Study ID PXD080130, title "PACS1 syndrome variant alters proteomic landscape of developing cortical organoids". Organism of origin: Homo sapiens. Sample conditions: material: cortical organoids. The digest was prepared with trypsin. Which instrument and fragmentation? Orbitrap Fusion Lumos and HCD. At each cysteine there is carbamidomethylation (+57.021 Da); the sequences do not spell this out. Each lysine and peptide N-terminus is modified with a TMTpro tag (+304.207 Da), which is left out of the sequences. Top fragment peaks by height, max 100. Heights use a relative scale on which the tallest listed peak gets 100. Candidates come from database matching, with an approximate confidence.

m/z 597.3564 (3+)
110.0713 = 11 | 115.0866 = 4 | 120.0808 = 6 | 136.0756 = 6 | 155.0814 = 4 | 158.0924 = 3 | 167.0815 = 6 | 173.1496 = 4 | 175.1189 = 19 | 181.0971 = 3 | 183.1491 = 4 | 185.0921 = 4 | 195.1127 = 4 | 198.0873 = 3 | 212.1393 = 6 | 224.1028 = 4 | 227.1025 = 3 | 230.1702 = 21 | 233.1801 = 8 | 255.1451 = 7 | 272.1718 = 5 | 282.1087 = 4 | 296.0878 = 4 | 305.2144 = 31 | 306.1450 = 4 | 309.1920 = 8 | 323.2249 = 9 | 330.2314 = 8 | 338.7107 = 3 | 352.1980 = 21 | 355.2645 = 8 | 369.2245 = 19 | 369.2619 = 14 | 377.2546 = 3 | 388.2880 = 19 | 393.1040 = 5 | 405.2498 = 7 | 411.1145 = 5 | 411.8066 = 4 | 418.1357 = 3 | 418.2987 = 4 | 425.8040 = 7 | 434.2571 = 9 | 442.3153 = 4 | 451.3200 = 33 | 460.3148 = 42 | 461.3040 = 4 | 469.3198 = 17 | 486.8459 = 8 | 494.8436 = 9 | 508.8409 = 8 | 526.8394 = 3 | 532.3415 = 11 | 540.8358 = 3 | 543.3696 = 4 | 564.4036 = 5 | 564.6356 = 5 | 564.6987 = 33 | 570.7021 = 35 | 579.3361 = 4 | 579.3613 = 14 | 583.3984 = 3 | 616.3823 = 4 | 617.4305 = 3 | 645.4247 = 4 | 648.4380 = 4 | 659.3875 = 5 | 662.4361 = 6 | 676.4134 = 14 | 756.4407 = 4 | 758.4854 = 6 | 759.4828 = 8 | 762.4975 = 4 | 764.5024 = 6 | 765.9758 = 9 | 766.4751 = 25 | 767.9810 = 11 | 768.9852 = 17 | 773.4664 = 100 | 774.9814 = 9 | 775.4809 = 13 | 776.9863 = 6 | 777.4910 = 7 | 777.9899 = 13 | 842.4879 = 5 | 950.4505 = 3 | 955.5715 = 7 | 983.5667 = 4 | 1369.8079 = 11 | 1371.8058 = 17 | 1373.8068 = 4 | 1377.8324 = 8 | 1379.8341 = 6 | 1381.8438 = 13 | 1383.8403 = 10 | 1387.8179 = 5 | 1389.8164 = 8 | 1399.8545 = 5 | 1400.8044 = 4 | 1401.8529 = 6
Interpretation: KLS(ph)PPPLPPR (confidence 0.99)
Calculated mass: 1789.0512 Da
Precursor mass error: -2.2 ppm
Backbone bonds with an ion: 8 of 9
From protein: Phosphatidylinositol 4-phosphate 3-kinase C2 domain-containing subunit beta (PIK3C2B, O00750)
Species: Homo sapiens
Marked peaks: 175.1189 [y1] | 272.1718 [y2] | 369.2245 [y3] | 579.3613 [y5] | 676.4134 [y6] | 338.7107 [y6(2+)] | 773.4664 [y7] | 369.2619 [b1(2+)] | 425.8040 [b2(2+)] | 158.0924 [y1-NH3] | 255.1451 [y2-NH3] | 352.1980 [y3-NH3] | 659.3875 [y6-NH3] | 756.4407 [y7-NH3] | 842.4879 [y8-H3PO4] | 955.5715 [y9-H3PO4] | 460.3148 [b3-H3PO4(2+)] | 508.8409 [b4-H3PO4(2+)] | 662.4361 [b7-H3PO4(2+)] | 759.4828 [b9-H3PO4(2+)] | 564.6987 [precursor-H3PO4(3+)] | 405.2498 [internal PPPL] | 305.2144 [tag ion]